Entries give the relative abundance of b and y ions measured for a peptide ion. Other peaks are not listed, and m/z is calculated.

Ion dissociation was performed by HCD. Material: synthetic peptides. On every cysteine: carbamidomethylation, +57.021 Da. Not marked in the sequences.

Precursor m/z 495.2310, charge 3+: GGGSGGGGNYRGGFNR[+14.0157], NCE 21
115.050	4	b2
172.072	6	b3
259.104	11	b4
316.125	4	b5
527.763	5	y9²⁺
556.273	17	y10²⁺
584.784	45	y11²⁺
613.295	100	y12²⁺
656.811	21	y13²⁺
685.321	14	y14²⁺

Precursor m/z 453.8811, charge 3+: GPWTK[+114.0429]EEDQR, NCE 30
155.081	34	b2
175.119	11	y1
209.606	1	y3²⁺
303.178	100	y2
341.161	14	b3
342.677	2	b5²⁺
418.204	30	y3
442.208	11	b4
459.717	13	y6²⁺
510.241	17	y7²⁺
529.233	9	b8²⁺
547.247	43	y4
603.281	12	y8²⁺
651.807	2	y9²⁺
676.290	60	y5
684.346	3	b5
918.428	10	y6
1019.475	7	y7

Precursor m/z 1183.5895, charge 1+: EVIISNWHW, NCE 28
229.118	9	b2
342.156	100	y2
342.202	26	b3
528.235	36	y3
642.278	21	y4
729.310	58	y5
955.478	14	y7
979.500	68	b8